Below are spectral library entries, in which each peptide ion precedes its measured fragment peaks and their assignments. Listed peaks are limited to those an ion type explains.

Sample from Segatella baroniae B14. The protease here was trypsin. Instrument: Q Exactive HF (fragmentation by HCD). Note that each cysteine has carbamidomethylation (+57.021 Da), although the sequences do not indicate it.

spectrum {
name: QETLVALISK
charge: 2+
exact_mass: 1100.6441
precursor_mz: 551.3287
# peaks
84.045   22 E-H2O immonium
84.081   18 K-NH3 immonium
86.097   100 L/I immonium
101.071   12 a1
129.102   23 y1-H2O
130.086   10 y1-NH3
147.113   21 y1
187.144   18 int(TL-CO)
215.139   11 int(TL)
216.134   15 y2-H2O
230.113   19 a2
234.145   69 y2
240.097   14 b2-H2O
241.081   13 b2-NH3
258.108   13 b2
284.196   18 int(LVA)
341.146   9 b3-H2O
342.129   26 b3-NH3
347.228   31 y3
385.244   10 int(TLVA)
397.281   9 int(LVAL)
455.214   17 b4-NH3
460.312   17 y4
531.350   66 y5
542.324   61 parent-H2O^2+
553.298   11 b5-H2O
554.283   9 b5-NH3
624.335   31 b6-H2O
630.418   59 y6
737.419   31 b7-H2O
743.502   17 y7
844.550   26 y8
}
Match confidence: very high, 99%